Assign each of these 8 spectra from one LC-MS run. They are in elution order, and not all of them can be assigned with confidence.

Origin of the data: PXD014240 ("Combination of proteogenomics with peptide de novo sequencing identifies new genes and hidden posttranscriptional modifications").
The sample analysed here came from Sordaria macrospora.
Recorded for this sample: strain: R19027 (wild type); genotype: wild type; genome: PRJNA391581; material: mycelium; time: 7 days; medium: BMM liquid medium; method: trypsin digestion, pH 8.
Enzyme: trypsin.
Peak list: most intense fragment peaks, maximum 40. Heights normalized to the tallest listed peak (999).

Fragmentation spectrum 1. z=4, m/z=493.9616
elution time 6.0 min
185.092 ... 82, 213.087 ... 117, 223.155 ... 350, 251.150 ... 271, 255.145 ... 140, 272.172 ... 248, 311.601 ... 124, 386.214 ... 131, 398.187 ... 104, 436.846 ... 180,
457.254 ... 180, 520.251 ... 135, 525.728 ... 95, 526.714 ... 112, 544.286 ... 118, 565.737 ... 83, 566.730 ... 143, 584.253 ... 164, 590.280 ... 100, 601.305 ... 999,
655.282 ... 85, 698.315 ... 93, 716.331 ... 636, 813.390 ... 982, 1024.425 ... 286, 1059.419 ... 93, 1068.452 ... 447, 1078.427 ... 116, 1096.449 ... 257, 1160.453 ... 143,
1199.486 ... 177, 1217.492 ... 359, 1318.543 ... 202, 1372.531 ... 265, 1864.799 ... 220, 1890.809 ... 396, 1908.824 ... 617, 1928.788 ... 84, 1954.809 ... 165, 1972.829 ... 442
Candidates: unidentified

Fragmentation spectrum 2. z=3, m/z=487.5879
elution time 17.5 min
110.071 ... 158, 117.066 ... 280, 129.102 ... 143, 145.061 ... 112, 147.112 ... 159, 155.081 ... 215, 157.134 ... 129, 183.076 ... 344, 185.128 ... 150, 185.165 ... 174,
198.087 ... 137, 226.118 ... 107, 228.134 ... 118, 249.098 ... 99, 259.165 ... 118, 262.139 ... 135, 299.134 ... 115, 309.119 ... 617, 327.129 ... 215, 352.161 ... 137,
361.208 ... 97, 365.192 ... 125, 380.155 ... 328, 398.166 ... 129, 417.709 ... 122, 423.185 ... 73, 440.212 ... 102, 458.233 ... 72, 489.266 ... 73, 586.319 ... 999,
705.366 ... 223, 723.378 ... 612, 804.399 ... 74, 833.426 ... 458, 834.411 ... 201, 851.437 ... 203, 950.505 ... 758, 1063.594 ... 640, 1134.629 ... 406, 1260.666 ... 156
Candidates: {"(pyro)-EAGSALVQHPQVDK": "fair"}
Identified fragments: 110.071: imm(H) | 117.066: internal-GS-CO | 129.102: y1-H2O | 145.061: internal-GS | 147.112: y1 | 155.081: a2 | 157.134: internal-AL-CO | 183.076: b2 | 185.128: internal-AL | 226.118: internal-PQ | 228.134: internal-VQ | 262.139: y2 | 299.134: a4 | 309.119: b4-H2O | 327.129: b4 | 361.208: y3 | 365.192: internal-VQH | 380.155: b5-H2O | 398.166: b5 | 417.709: y7-NH3²⁺ | 440.212: internal-PQVD | 489.266: y4 | 586.319: y5 | 705.366: y6-H2O | 723.378: y6 | 833.426: y7-H2O | 834.411: y7-NH3 | 851.437: y7 | 950.505: y8 | 1063.594: y9 | 1134.629: y10 | 1260.666: y12-H2O

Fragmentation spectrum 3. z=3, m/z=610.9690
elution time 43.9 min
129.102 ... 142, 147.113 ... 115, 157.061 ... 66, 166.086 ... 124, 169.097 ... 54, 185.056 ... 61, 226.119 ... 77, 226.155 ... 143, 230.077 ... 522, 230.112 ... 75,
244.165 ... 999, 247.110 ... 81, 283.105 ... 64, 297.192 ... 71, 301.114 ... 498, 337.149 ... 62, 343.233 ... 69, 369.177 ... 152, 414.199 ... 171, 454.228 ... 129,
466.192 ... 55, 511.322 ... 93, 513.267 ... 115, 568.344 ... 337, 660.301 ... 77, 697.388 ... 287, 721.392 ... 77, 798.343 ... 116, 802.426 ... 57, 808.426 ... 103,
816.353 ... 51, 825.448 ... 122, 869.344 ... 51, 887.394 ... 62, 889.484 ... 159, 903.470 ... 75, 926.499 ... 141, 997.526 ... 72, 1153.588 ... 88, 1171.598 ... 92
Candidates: {"N(deam)NAIVM(ox)SSATQEGPAVPK": "tentative", "NN(deam)AIVM(ox)SSATQEGPAVPK": "tentative"}
Organism: Sordaria macrospora
Identified fragments under the best match: 129.102: y1-H2O | 147.113: y1 | 169.097: internal-PA | 226.119: internal-GPA | 226.155: y2-H2O | 230.077: b2 | 230.112: internal-TQ | 244.165: y2 | 247.110: internal-VM(ox) | 283.105: b3-H2O | 301.114: b3 | 343.233: y3 | 414.199: b4 | 511.322: y5 | 513.267: b5 | 568.344: y6 | 660.301: b6 | 697.388: y7 | 808.426: y8-NH3 | 816.353: b8-H2O | 825.448: y8 | 887.394: b9-H2O | 926.499: y9 | 997.526: y10 | 1153.588: y12-H2O | 1171.598: y12

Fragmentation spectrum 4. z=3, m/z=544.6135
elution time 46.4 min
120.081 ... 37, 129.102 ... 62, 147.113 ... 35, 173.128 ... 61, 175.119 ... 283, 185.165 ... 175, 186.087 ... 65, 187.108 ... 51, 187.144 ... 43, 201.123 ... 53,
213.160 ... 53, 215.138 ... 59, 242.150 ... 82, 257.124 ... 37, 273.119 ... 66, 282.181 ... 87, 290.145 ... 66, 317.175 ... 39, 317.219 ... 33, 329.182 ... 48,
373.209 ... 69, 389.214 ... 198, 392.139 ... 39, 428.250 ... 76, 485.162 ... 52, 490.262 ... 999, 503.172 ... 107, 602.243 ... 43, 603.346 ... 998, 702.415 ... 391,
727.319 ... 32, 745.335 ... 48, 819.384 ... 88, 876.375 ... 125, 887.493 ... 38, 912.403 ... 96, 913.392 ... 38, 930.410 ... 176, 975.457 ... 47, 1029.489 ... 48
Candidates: {"VSLQSN(deam)DGQVITVDR": "good"}
Elemental formula: C67H114N20O27 | Matched intensity: 84% | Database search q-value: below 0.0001 | Organism: Sordaria macrospora
Identified fragments: 173.128: internal-SL-CO | 175.119: y1 | 185.165: internal-VI-CO | 186.087: internal-GQ | 187.108: b2 | 187.144: internal-IT-CO | 201.123: internal-SL | 213.160: internal-VI | 215.138: internal-IT | 242.150: internal-LQ | 273.119: y2-NH3 | 282.181: b3-H2O | 290.145: y2 | 329.182: internal-SLQ | 389.214: y3 | 428.250: b4 | 490.262: y4 | 603.346: y5 | 702.415: y6 | 727.319: b7-H2O | 745.335: b7 | 887.493: y8 | 912.403: b9-H2O | 913.392: b9-NH3 | 930.410: b9 | 1029.489: b10

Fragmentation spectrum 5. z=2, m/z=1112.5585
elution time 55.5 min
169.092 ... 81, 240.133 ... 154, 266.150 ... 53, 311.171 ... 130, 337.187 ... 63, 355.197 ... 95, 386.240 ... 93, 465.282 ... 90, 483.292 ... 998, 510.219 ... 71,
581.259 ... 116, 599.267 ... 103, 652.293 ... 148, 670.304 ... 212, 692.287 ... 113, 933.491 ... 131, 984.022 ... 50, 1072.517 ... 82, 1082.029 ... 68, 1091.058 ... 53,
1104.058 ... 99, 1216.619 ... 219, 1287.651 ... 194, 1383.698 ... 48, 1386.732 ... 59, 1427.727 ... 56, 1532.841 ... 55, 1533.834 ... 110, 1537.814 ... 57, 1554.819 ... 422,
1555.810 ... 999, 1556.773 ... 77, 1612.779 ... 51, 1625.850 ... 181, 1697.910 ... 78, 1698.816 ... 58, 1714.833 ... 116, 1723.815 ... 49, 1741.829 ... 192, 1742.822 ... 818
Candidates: {"EETPAAAPAVAPVEVSAEPPAAK with a sodium ion in place of a proton (+21.982 Da); the site is not settled": "tentative"}
Identified fragments: 240.133: internal-PAA | 266.150: internal-PPA | 311.171: internal-PAAA | 337.187: internal-PPAA | 386.240: y4 | 483.292: y5 | 510.219: b5-H2O | 581.259: b6-H2O | 599.267: b6 | 652.293: b7-H2O | 670.304: b7 | 1216.619: y12 | 1287.651: y13 | 1386.732: y14 | 1554.819: y16 | 1612.779: b17 | 1625.850: y17 | 1723.815: b18-H2O | 1741.829: b18

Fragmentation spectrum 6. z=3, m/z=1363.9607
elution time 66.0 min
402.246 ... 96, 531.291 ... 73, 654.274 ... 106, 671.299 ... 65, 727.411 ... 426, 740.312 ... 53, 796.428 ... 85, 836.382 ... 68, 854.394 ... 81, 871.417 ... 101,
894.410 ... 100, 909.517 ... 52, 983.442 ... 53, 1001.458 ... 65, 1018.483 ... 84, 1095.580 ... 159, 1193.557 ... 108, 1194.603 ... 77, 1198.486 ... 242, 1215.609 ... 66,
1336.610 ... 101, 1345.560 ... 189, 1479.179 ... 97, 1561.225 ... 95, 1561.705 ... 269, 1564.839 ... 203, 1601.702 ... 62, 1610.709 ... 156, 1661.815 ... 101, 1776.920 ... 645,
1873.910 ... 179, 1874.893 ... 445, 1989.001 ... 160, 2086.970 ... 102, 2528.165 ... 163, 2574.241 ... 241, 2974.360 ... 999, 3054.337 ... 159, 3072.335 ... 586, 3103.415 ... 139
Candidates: {"IEANQDTVFPTSDGSPEAGSPDPDAGNKVGEIS(ph)PVEQVR": "good"}
Elemental formula: C169H266N47O69P | Matched intensity: 79% | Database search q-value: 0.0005 | Organism: Sordaria macrospora
Identified fragments: 402.246: y3 | 531.291: y4 | 654.274: b6-NH3 | 671.299: b6 | 727.411: y6 | 796.428: y7-H3PO4 | 854.394: b8-NH3 | 871.417: b8 | 894.410: y7 | 909.517: y8-H3PO4 | 1001.458: b9-NH3 | 1018.483: b9 | 1095.580: y10-H3PO4 | 1193.557: y10 | 1215.609: y24-H3PO4²⁺ | 1336.610: y26²⁺ | 1479.179: y29-H2O²⁺ | 1561.225: y31-H3PO4²⁺ | 1564.839: y15-H3PO4 | 1601.702: y31-NH3²⁺ | 1776.920: y17-H3PO4 | 1874.893: y17 | 1989.001: y19-H3PO4 | 2086.970: y19 | 2528.165: y24 | 2574.241: y26-H3PO4 | 2974.360: y30-H3PO4 | 3054.337: y30-H2O | 3072.335: y30

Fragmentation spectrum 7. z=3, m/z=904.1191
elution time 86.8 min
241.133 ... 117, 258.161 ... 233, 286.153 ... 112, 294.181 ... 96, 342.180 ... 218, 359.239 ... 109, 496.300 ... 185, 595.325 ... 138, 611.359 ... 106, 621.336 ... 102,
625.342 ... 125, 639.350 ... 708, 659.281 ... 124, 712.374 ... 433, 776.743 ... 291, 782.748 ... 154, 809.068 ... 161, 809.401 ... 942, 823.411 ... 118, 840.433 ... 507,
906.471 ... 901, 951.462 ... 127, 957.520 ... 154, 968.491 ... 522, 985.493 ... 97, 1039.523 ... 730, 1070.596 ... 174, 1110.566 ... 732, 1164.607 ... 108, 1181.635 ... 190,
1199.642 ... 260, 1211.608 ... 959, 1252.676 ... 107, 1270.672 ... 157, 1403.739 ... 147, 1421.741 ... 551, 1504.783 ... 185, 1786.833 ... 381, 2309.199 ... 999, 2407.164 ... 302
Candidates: {"WVPPFPTVPST(ph)PLTAAQQSEHALR": "good", "WVPPFPTVPS(ph)TPLTAAQQSEHALR": "speculative"}
Elemental formula: C121H185N32O37P | Matched intensity: 67% | Organism: Sordaria macrospora
Identified fragments under the best match: 258.161: a2 | 286.153: b2 | 294.181: internal-VPP | 342.180: internal-PPF | 359.239: y3 | 496.300: y4 | 625.342: y5 | 639.350: internal-PPFPTV | 712.374: y6 | 809.068: y22³⁺ | 823.411: y7-NH3 | 840.433: y7 | 906.471: b8-H2O | 951.462: y8-NH3 | 968.491: y8 | 1039.523: y9 | 1110.566: y10 | 1211.608: y11 | 1403.739: y13-H2O | 1421.741: y13 | 1504.783: y14-H3PO4 | 1786.833: y16 | 2407.164: y22-H2O

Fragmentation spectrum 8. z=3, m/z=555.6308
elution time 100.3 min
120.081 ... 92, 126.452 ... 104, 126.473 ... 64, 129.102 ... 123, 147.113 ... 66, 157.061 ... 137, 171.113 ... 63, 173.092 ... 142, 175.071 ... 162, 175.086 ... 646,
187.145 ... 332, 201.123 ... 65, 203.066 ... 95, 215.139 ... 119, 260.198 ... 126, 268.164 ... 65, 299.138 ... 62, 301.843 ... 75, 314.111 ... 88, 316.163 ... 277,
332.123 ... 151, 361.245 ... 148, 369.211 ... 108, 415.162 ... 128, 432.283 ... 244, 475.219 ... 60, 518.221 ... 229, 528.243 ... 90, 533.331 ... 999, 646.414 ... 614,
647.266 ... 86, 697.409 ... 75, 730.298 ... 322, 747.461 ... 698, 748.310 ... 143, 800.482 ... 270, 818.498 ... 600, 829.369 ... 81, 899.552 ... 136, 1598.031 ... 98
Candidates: {"SDLW(ox)ETVATITATIK": "fair"}
Identified fragments: 129.102: y1-H2O | 147.113: y1 | 171.113: internal-VA | 173.092: internal-AT | 175.071: a2 | 187.145: internal-TI-CO | 201.123: internal-TV | 203.066: b2 | 215.139: internal-TI | 260.198: y2 | 314.111: internal-W(ox)E-H2O | 316.163: internal-LW(ox) | 332.123: internal-W(ox)E | 361.245: y3 | 432.283: y4 | 518.221: b4 | 533.331: y5 | 646.414: y6 | 647.266: b5 | 730.298: b6-H2O | 747.461: y7 | 748.310: b6 | 800.482: y8-H2O | 818.498: y8 | 829.369: b7-H2O | 899.552: y9-H2O